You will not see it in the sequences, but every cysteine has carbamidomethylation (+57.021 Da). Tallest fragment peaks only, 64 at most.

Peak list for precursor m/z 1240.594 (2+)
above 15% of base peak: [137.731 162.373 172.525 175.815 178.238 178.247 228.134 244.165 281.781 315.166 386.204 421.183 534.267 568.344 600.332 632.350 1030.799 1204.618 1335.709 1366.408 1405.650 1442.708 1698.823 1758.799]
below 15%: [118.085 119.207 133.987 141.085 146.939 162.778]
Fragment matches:
y2 +PK	244.165
b2 +VQ	228.134
b3 +S	315.166
b4 +A	386.204
y6-CH4SO	568.344
Proposed sequence: VQSAGAGFSGLTDYSM[+15.9949]FIAM[+15.9949]GIPK
Estimated confidence: 60%
Could also be: none in contention
Observed mass: 2479.173 Da

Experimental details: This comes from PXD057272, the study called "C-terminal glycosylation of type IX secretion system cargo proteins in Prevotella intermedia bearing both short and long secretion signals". The specimen is from Prevotella intermedia ATCC 25611 = DSM 20706. Recorded for this sample: strain: ATCC 25611; medium: brain-heart infusion and tryptic soy broth with hemin, vitamin K and cysteine; time: 24 h growth. The proteins were cleaved with trypsin. MS2 spectra: HCD, acquired on Orbitrap Fusion Lumos.